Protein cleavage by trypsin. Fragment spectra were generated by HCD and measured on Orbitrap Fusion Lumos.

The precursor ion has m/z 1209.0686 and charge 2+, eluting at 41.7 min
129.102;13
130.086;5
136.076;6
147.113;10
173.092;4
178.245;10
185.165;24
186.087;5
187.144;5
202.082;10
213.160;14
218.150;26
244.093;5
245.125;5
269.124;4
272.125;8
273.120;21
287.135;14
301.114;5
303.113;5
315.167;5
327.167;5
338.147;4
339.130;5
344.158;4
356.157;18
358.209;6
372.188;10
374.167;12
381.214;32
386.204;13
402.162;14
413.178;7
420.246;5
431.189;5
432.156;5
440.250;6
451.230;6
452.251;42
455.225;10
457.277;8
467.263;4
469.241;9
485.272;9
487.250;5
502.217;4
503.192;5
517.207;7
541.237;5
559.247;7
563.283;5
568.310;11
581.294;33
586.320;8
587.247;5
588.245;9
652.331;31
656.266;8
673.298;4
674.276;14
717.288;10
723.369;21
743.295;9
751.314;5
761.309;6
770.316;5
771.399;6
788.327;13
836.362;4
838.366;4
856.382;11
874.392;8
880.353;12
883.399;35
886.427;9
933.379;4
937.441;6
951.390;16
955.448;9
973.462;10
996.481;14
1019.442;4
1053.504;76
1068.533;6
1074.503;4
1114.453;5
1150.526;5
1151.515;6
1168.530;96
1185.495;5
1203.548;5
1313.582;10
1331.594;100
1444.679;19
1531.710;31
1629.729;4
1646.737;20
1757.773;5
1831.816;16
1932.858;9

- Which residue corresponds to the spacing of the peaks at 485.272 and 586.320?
  The gap comes to 101.048. The residue that fits is threonine (T), residue mass 101.048.

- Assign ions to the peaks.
  147.113 y1 +K; 218.150 y2 +A; 381.214 y3 +Y; 452.251 y4 +A; 581.294 y5 +E; 652.331 y6 +A; 723.369 y7 +A; 883.399 y8 +C[+57.0215]; 996.481 y9 +L; 1053.504 y10 +G; 1168.530 y11 +N[+0.9840]; 1331.594 y12 +Y; 1444.679 y13 +I; 1531.710 y14 +S; 1646.737 y15 +D; 1831.816 y17 +GQ; 1932.858 y18 +T; 213.160 b2 +IV; 485.272 b6; 586.320 b7 +T; 771.399 b9 +GQ; 886.427 b10 +D; 973.462 b11 +S; 129.102 y1-18; 130.086 y1-17; 563.283 y5-18; 1150.526 y11-18; 1151.515 y11-17; 1313.582 y12-18; 1757.773 y16-17; 467.263 b6-18; 568.310 b7-18; 955.448 b11-18; 1068.533 b12-18; 185.165 a2; 457.277 a6; 173.092 int(AT); 186.087 int(GQ); 202.082 int(SGG); 244.093 int(QD); 269.124 int(TGQ-18); 272.125 int(AAE); 273.120 int(SGGA); 287.135 int(TGQ); 301.114 int(GQD); 303.113 int(C[+57.0215]AA); 402.162 int(TGQD); 432.156 int(C[+57.0215]AAE); 136.076 Imm-Y

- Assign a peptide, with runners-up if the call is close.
  IVSGGATGQDSIYN[+0.9840]GLC[+57.0215]AAEAYAK (99%)

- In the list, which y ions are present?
  y1, y2, y3, y4, y5, y6, y7, y8, y9, y10, y11, y12, y13, y14, y15, y17 and y18.

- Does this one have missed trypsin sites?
  No missed cleavages.

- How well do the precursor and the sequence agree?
  From the calculated m/z, 1209.0681, an error of +0.4 ppm follows.